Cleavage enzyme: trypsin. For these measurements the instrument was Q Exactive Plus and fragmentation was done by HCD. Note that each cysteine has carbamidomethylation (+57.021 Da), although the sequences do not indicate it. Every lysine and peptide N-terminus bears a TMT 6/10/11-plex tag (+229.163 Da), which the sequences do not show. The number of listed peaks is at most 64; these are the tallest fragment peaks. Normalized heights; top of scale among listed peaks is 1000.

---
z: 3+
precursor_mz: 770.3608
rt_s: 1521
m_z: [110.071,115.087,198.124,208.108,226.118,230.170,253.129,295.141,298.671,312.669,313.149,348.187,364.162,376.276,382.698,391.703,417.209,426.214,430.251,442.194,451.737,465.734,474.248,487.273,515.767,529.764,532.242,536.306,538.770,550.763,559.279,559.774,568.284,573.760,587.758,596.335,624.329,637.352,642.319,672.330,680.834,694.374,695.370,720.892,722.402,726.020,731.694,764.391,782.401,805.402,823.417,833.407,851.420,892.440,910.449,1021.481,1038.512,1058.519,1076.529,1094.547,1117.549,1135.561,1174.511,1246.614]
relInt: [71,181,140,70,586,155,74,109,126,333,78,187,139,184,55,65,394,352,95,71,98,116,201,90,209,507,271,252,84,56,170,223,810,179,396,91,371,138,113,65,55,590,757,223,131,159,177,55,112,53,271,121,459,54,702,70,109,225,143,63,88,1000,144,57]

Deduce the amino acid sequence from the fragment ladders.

Neutral precursor mass: 2308.061 Da, from m/z 770.3608 at charge 3+.

y series, reading in from the C-terminus, initial value water plus a proton (19.018):
y1 376.276: +357.258 = K(+229.16)
y2 536.306: +160.030 = C(+57.02)
y3 637.352: +101.046 = T
y4 694.374: +57.022 = G
y5 823.417: +129.043 = E
y6 910.449: +87.032 = S
y7 1038.512: +128.063 = Q
y8 1135.561: +97.049 = P
From the last y ion to the intact peptide (MH+): 1173.51 = residues left unassigned

Take a proton (1.007) as the start and read the b series from the N-terminus:
b2 430.251: +429.244 = possibly A + E, after taking off the terminal +229.16
b3 487.273: +57.022 = G
b4 624.329: +137.056 = H
b5 695.370: +71.041 = A
b6 782.401: +87.031 = S
b 1174.511: +392.110 = residues left unassigned

These steps get as far as (429.244 Da)GHAS(392.110 Da)PQSEGTCK, leaving the gaps open.

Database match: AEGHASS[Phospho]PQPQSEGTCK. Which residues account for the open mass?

429.244 = [TMT6plex]-AE (calculated 429.243)
392.110 = S[Phospho]PQ (calculated 392.110)
The peptide's calculated mass is 2308.056 Da.

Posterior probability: 0.98
Ions assigned:
y(1)	376.276
y(2)	536.306
y(3)	637.352
y(4)	694.374
y(5)	823.417
y(6)	910.449
y(7)	1038.512
y(8)	1135.561
y(8) 2+	568.284
y(10) 2+	680.834
b(2)	430.251
b(3)	487.273
b(4)	624.329
b(4) 2+	312.669
b(5)	695.370
b(5) 2+	348.187
b(6)	782.401
b(6) 2+	391.703
b(9)	1174.511
b(9) 2+	587.758
y(5)-H2O	805.402
y(6)-H2O	892.440
y(7)-NH3	1021.481
y(8)-H2O	1117.549
y(8)-H2O 2+	559.279
y(8)-NH3 2+	559.774
y(10)-NH3 2+	672.330
b(6)-H2O	764.391
b(6)-H2O 2+	382.698
b(7)-H3PO4	851.420
b(7)-H3PO4 2+	426.214
b(9)-H3PO4	1076.529
b(9)-H3PO4 2+	538.770
a(4)	596.335
int(PQ-CO)	198.124
int(PQ)	226.118
int(PQS-H2O)	295.141
int(PQS)	313.149
int(PQSE)	442.194
immonium H	110.071
whole tag	230.170